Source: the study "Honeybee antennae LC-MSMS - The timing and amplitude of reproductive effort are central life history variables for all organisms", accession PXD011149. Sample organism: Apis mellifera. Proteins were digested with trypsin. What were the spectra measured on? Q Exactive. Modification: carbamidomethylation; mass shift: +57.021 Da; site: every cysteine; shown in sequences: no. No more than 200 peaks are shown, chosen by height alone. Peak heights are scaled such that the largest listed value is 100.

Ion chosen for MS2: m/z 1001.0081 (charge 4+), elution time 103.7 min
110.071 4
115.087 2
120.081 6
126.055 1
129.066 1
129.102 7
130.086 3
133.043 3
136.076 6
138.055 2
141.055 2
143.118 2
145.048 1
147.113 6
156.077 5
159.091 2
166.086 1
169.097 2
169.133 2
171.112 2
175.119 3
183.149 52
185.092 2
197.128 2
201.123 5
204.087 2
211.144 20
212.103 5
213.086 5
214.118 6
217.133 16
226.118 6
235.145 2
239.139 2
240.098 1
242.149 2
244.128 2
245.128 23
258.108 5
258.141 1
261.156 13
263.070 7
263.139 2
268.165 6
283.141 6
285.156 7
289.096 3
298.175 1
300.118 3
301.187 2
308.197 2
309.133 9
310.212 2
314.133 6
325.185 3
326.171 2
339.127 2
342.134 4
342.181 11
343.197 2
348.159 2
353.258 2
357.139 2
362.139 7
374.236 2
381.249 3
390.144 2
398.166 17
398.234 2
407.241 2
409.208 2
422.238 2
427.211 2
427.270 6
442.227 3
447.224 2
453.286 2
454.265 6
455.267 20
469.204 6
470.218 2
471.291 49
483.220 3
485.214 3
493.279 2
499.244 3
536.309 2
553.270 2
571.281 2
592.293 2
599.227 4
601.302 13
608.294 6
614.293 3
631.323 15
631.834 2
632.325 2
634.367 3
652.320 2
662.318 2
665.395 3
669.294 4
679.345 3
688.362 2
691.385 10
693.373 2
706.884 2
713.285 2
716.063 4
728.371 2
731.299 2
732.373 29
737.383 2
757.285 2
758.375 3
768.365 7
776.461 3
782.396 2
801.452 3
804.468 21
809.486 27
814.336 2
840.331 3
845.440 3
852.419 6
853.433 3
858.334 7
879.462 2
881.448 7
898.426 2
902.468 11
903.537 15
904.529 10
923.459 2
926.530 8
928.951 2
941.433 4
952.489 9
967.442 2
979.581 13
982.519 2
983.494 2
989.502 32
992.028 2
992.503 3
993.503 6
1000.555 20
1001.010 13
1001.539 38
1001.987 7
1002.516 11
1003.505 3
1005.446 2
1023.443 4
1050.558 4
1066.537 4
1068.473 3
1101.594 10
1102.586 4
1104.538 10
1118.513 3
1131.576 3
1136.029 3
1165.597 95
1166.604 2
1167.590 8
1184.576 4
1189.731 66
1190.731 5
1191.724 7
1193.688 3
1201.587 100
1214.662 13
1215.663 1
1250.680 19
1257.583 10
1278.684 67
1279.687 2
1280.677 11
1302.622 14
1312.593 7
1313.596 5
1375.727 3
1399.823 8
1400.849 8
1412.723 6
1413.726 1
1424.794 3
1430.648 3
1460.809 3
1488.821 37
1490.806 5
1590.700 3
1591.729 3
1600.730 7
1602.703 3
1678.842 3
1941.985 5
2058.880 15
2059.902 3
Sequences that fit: {"VNAIVHGIVM(+15.99)DIPIPFPLPNADACQTPDSGITCPLNK": 0.99}
Mods: oxidation on M10; Calculated monoisotopic mass: 3999.9897 Da; Matched intensity: 57%; Bonds covered: 26 of 36; Organism: Apis mellifera; Neutral mass: 4000.003 Da; Order taken from the database: V1-N2, V5-H6, P15-L18, P19-A23, C24-Q25
Ion assignments:
110.071 → Imm-H
120.081 → Imm-F
129.102 → y_1-H2O
130.086 → y_1-NH3
133.043 → Imm-C(cam)
143.118 → int GI-CO
147.113 → y_1
171.112 → int GI
183.149 → int IP-CO
185.092 → int PD-CO
211.144 → int IP
212.103 → int PN
213.086 → int PD
214.118 → b_2
217.133 → int PF-CO
244.128 → y_2-NH3
245.128 → int PF
258.108 → int ADA
261.156 → y_2
263.070 → int M(+15.99)D
283.141 → int PNA
285.156 → b_3
289.096 → int CQ
300.118 → int PDS
308.197 → int PIP
314.133 → int TPD
325.185 → int LPN
326.171 → int DIP
342.181 → int PFP
357.139 → int PDSG
362.139 → int VM(+15.99)D
374.236 → y_3
390.144 → int CQT
398.166 → int PNAD
398.234 → b_4
407.241 → int IVHG
422.238 → int PLPN
454.265 → y_4-NH3
455.267 → int PIPF
469.204 → int PNADA
471.291 → y_4
485.214 → int CPLN
493.279 → int PLPNA
592.293 → y_11-H2O^2
601.302 → y_11^2
614.293 → y_5-NH3
631.323 → y_5
632.325 → y_5 13C
634.367 → b_6
688.362 → b_13^2
691.385 → b_7
732.373 → y_6
804.468 → b_8
845.440 → y_7
902.468 → y_8
903.537 → b_9
989.502 → y_9
1050.558 → b_10
1104.538 → y_10
1165.597 → b_11
1166.604 → b_11 13C
1184.576 → y_11-NH3
1201.587 → y_11
1278.684 → b_12
1279.687 → b_12 13C
1302.622 → y_12
1375.727 → b_13
1488.821 → b_14
1590.700 → y_14
2058.880 → y_19